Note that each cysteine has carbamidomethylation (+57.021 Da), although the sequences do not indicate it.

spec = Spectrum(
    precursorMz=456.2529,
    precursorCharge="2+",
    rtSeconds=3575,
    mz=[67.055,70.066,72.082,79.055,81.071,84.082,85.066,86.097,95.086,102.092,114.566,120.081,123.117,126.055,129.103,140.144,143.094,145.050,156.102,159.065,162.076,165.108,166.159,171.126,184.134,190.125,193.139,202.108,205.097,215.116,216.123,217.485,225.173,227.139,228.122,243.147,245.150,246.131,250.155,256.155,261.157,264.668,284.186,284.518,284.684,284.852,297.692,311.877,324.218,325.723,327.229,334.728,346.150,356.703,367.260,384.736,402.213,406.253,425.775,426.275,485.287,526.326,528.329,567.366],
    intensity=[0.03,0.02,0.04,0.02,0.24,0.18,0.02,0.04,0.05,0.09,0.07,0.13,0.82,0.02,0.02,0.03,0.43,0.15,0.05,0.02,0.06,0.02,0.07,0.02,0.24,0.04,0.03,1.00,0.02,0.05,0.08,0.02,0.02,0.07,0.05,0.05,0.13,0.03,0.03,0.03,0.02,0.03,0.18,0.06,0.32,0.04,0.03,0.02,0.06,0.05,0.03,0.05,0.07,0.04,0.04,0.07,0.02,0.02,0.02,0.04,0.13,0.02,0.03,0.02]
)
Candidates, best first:
#1 FGVSFLNK (confidence 85%)
PTMs: none | Chemical formula: C44H66N10O11 | Precursor error: -0.0 ppm | Matched intensity: 9% | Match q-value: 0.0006 | Protein match: RME1, RME-1/EHD family ATPase with a C-terminal EH domain (RME1, D7G401) | Location: 120-127 | Neutral mass: 910.491 Da | Order taken from the database: F1-G2, V3-L6, N7-K8
Assigned peaks:
| m/z | ion |
|---|---|
| 261.157 | y2 |
| 205.097 | b2 |
| 129.103 | y1-H2O |
| 243.147 | y2-H2O |
| 72.082 | imm V |
| 84.082 | imm K-NH3 |
| 86.097 | imm L/I |
| 120.081 | imm F |

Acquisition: The sample under study is from Ectocarpus siliculosus. Experimental condition: strain: Ec32; material: histones from isolated nuclei; extract: acid-extracted histones, SDS-PAGE gel band, protease digest. Protein cleavage by trypsin. The instrument was Q Exactive HF-X, and the fragmentation method was HCD.